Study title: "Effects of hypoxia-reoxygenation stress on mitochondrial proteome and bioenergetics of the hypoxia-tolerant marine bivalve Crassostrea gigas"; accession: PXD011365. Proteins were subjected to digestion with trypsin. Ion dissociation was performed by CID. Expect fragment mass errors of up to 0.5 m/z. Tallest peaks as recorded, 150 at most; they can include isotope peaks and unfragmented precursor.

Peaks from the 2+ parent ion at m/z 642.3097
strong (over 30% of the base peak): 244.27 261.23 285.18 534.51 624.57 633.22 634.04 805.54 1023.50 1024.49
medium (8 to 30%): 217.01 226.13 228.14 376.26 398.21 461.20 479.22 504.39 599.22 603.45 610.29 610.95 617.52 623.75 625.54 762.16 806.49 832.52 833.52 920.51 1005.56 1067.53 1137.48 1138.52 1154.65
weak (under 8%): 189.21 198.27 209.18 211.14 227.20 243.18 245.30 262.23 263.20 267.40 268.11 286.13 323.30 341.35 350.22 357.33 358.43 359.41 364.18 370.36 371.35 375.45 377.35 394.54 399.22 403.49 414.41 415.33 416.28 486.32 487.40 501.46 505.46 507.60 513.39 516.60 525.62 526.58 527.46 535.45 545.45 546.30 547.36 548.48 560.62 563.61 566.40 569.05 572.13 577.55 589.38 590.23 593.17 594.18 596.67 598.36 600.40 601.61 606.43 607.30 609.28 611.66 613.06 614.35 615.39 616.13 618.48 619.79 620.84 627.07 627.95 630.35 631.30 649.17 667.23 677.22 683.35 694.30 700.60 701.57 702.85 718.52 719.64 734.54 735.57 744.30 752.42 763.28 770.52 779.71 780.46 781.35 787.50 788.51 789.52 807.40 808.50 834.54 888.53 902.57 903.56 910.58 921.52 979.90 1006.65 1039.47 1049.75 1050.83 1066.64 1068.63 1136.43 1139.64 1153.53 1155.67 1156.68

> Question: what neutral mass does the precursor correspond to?
The neutral mass is 1282.605 Da, from (m/z − 1.00728) × 2.

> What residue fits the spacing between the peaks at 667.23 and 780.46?
The spacing of 113.23 matches leucine or isoleucine (L/I), whose residue mass is 113.08.

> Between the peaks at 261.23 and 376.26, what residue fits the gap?
The distance between the peaks is 115.03, which fits the residue mass of aspartate (D), 115.03.

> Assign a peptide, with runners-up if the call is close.
- SEFDSTIKDNK | 99%

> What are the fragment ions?
261.23 (y2 +NK); 376.26 (y3 +D); 504.39 (y4 +K); 617.52 (y5 +I); 718.52 (y6 +T); 805.54 (y7 +S); 920.51 (y8 +D); 1067.53 (y9 +F); 534.51 (y9^2); 217.01 (b2 +SE); 364.18 (b3 +F); 479.22 (b4 +D); 667.23 (b6 +ST); 780.46 (b7 +I); 1023.50 (b9 +KD); 1137.48 (b10 +N); 243.18 (y2-H2O); 486.32 (y4-H2O); 787.50 (y7-H2O); 788.51 (y7-NH3); 902.57 (y8-H2O); 461.20 (b4-H2O); 1005.56 (b9-H2O); 189.21 (a2); 633.22 (p-H2O^2); 377.35 (y3+i); 505.46 (y4+i); 618.48 (y5+i); 719.64 (y6+i); 781.35 (b7+i); 789.52 (y7-NH3+i); 806.49 (y7+i); 921.52 (y8+i); 1006.65 (b9-H2O+i); 1024.49 (b9+i); 1068.63 (y9+i)

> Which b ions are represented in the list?
b2, b3, b4, b6, b7, b9 and b10.

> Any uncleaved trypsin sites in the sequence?
Yes: after K8 (1 in all).

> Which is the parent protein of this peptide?
Thioredoxin (CGI_10003765, K1PYI6), residues 23 to 33.